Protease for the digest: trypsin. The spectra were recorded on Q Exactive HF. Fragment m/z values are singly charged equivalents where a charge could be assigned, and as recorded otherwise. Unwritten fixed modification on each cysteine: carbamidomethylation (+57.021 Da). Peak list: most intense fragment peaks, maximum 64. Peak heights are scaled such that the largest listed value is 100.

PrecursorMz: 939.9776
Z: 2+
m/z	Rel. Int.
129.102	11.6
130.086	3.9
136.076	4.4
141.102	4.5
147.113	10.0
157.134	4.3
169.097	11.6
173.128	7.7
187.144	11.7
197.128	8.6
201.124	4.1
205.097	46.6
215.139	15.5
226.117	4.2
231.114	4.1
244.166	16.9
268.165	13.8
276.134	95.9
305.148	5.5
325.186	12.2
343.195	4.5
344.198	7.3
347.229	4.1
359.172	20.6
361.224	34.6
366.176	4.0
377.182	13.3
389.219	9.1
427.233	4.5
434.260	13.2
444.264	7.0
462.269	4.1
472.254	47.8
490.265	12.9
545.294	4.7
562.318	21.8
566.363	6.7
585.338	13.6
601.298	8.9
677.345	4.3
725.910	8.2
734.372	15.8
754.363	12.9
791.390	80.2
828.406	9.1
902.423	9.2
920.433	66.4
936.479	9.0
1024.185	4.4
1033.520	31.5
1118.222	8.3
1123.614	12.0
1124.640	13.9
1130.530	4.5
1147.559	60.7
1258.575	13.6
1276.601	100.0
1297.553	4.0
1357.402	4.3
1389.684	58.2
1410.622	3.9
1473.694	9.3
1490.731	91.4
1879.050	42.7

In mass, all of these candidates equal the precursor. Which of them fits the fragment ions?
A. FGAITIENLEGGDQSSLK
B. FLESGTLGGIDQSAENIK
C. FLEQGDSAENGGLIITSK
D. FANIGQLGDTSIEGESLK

The answer is A.

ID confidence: confident, 99%
Labelled peaks: 147.113 [y1], 347.229 [y3], 434.260 [y4], 562.318 [y5], 677.345 [y6], 734.372 [y7], 791.390 [y8], 920.433 [y9], 1033.520 [y10], 1147.559 [y11], 1276.601 [y12], 1389.684 [y13], 1490.731 [y14], 205.097 [b2], 276.134 [b3], 389.219 [b4], 490.265 [b5], 129.102 [y1-H2O], 130.086 [y1-NH3], 545.294 [y5-NH3], 902.423 [y9-H2O], 1130.530 [y11-NH3], 1473.694 [y14-NH3], 472.254 [b5-H2O], 585.338 [b6-H2O], 361.224 [a4], 462.269 [a5], 173.128 [int(SL-CO)], 187.144 [int(IT-CO)], 197.128 [int(IT-H2O)], 201.124 [int(SL)], 215.139 [int(IT)], 343.195 [int(GAIT)]